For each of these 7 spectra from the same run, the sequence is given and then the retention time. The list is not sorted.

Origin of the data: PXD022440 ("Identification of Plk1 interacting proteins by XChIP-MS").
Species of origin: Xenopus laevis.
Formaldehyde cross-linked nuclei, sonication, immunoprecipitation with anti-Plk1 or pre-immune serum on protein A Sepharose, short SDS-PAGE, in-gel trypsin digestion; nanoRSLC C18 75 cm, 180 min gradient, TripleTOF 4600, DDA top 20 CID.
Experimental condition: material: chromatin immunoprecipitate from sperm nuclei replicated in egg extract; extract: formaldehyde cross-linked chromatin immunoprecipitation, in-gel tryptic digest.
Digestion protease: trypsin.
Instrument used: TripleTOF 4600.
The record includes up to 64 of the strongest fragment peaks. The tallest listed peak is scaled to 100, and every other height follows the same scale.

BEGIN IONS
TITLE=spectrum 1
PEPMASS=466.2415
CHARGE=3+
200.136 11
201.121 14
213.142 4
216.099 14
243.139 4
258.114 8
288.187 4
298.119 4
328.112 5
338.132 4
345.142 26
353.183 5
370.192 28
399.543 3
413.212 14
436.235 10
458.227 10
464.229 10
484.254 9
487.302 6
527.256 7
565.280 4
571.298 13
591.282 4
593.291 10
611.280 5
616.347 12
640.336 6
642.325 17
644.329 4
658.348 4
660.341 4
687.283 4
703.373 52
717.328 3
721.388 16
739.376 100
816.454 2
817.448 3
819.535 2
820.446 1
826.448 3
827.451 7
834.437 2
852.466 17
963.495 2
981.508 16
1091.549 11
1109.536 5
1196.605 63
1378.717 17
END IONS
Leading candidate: SLSQELPASAHEK [near certain, 99%]
Annotated peaks: b2 201.121; int. SQ 216.099; int. SQE 345.142; y7^2+ 370.192; y3 413.212; int. LSQE 458.227; int. PASAH 464.229; y4 484.254; b5-18 527.256; y5 571.298; b6-18 640.336; y6 642.325; b6 658.348; y7 739.376; b8 826.448; y8-18 834.437; y8 852.466; y9-18 963.495; y9 981.508; y10-18 1091.549; y11 1196.605
Eluted at 38.8 min

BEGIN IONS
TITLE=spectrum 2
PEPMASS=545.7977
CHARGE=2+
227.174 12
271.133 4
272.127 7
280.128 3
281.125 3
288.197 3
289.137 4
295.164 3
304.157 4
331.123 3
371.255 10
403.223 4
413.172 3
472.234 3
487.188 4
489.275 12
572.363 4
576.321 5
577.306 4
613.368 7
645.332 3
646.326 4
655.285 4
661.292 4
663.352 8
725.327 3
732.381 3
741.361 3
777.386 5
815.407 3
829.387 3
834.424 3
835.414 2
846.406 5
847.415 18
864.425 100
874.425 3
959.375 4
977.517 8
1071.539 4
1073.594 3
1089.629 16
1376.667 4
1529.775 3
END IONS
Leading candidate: IISNSSSINR [near certain, 99%]
Annotated peaks: b2 227.174; y4 489.275; y5 576.321; y6-18 645.332; y6-17 646.326; y6 663.352; y7 777.386; y8-18 846.406; y8-17 847.415; y8 864.425; y9 977.517
Eluted at 30.9 min

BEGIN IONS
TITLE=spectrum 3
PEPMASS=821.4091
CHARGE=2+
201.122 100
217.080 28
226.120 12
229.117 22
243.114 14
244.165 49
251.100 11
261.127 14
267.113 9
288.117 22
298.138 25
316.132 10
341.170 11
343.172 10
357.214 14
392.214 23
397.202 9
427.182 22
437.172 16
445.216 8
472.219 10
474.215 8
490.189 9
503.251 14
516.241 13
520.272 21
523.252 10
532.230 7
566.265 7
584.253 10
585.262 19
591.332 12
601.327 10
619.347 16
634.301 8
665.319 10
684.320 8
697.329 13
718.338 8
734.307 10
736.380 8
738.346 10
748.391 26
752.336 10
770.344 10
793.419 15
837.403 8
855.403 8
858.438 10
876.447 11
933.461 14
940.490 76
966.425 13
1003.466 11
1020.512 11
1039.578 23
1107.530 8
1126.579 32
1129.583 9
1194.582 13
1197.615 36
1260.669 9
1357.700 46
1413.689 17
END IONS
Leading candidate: DISEASVFDSYALPK [near certain, 99%]
Annotated peaks: a2 201.122; int. SE 217.080; b2 229.117; y2 244.165; int. SY 251.100; int. SEA 288.117; b3-18 298.138; y7^2+ 397.202; b4-18 427.182; y9^2+ 520.272; b6-18 585.262; b7-18 684.320; y7 793.419; y8 940.490; y10 1126.579; y11 1197.615; y13 1413.689
Eluted at 131.8 min

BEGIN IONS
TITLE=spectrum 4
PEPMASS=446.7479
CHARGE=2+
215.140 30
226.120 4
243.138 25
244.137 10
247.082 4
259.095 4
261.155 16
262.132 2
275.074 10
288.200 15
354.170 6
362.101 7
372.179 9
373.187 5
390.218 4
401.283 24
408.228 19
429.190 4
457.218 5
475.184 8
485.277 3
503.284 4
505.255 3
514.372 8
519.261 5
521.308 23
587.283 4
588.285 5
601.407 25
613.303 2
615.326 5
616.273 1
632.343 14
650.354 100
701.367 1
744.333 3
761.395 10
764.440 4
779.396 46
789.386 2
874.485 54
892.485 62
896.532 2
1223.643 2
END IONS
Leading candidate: LEELFNK [near certain, 98%]
Annotated peaks: a2 215.140; b2 243.138; int. EE 259.095; y2 261.155; b3-18 354.170; b3 372.179; y3-18 390.218; y3 408.228; y4 521.308; y5-18 632.343; y5 650.354; y6-18 761.395; y6 779.396; precursor 892.485
Eluted at 64.7 min

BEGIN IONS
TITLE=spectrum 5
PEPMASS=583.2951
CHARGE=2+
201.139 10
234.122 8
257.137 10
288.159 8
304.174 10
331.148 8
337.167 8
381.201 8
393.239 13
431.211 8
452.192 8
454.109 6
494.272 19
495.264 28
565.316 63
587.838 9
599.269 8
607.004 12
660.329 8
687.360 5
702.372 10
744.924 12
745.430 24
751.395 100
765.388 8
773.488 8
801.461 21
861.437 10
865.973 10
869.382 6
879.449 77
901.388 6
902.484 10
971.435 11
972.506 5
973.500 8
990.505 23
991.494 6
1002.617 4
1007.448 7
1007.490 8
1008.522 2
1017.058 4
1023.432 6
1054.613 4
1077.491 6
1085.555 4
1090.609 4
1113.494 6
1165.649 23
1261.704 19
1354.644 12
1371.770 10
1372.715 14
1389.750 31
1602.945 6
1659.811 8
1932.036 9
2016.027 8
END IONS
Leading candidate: SAQQWATFAR [near certain, 99%]
Annotated peaks: y4 494.272; y5 565.316; y6 751.395; y7-18 861.437; y7 879.449; y8 1007.490
Eluted at 73.2 min

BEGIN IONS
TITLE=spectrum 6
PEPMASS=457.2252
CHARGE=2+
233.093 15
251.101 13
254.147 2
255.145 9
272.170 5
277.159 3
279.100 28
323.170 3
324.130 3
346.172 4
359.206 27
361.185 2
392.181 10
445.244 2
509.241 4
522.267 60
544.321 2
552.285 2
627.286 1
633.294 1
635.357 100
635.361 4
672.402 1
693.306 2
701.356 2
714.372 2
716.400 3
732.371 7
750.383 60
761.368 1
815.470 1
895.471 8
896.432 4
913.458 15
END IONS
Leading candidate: YDLYSPR [near certain, 99%]
Annotated peaks: a2 251.101; y2-17 255.145; y2 272.170; int. LY 277.159; b2 279.100; y3 359.206; b3 392.181; y4 522.267; y5 635.357; y6-18 732.371; y6 750.383
Eluted at 59.1 min

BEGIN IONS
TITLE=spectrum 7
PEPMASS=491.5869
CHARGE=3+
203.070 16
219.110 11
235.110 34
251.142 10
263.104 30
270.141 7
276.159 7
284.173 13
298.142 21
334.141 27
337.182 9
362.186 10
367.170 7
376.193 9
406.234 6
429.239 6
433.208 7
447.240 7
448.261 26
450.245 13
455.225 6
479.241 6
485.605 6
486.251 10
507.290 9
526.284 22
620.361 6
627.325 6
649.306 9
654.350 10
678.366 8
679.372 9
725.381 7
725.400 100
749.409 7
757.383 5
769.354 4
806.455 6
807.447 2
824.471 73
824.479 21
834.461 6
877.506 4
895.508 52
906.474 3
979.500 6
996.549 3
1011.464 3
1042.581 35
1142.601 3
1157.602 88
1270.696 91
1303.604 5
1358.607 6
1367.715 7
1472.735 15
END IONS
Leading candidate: DSLDFAVAQHLEK [near certain, 99%]
Annotated peaks: b2 203.070; int. DF-28 235.110; int. DF 263.104; y2 276.159; b3-18 298.142; int. DFA 334.141; int. LDF 376.193; y8^2+ 448.261; y11-17^2+ 627.325; y5 654.350; y12^2+ 679.372; y6 725.400; y7-18 806.455; y7-17 807.447; y7 824.471; y8-18 877.506; y8 895.508; y9 1042.581; y10 1157.602; y11 1270.696
Eluted at 92.1 min